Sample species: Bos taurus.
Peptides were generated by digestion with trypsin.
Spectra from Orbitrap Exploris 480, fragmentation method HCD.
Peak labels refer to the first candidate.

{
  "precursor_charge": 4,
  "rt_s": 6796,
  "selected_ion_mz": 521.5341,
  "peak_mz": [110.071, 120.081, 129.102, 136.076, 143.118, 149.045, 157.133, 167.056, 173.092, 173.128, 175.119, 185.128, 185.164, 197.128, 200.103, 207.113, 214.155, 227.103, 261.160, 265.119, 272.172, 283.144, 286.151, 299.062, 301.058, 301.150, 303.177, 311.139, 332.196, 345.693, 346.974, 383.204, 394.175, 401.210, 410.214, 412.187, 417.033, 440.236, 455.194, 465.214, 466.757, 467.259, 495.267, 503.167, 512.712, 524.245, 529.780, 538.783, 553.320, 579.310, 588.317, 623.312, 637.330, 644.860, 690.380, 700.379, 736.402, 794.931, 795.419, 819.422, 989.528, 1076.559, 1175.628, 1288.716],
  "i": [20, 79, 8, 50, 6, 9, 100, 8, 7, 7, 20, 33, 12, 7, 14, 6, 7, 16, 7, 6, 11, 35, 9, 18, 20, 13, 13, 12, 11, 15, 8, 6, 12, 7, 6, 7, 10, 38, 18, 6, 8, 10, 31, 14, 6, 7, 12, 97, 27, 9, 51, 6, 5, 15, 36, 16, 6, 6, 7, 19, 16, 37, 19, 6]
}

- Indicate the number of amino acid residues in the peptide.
  It contains 18 residues.

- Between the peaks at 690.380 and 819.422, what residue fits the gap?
  Observed difference: 129.042. Matching residue: glutamate (E). Residue mass: 129.043.

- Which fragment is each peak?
    110.071 Imm-H
  120.081 Imm-F
  136.076 Imm-Y
  157.133 a_2
  173.092 internal TA
  175.119 y_1
  185.128 b_2
  200.103 internal AQ
  261.160 internal IF
  265.119 internal YT
  283.144 internal FY-CO
  286.151 y_2-NH3
  301.150 internal TAQ
  303.177 y_2
  311.139 internal FY
  332.196 b_3
  345.693 y_5++
  394.175 internal FYT-H2O
  401.210 y_6-H2O++
  410.214 y_6++
  412.187 internal FYT
  440.236 y_3
  466.757 y_7++
  529.780 y_9-H2O++
  538.783 y_9++
  553.320 y_4
  579.310 y_10-H2O++
  588.317 y_10++
  644.860 y_11++
  690.380 y_5
  700.379 y_12-NH3++
  794.931 y_14++
  819.422 y_6
  989.528 y_8
  1076.559 y_9
  1175.628 y_10
  1288.716 y_11

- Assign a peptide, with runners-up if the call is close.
  AIFYTAQIVSGLEHLHQR
Match probability: 99%

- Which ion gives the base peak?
  Identity of m/z 157.133: a_2 - the first 2 residues (AI), charge 1+, minus CO.

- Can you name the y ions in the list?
  y1, y2, y3, y4, y5, y6, y7, y8, y9, y10, y11 and y14.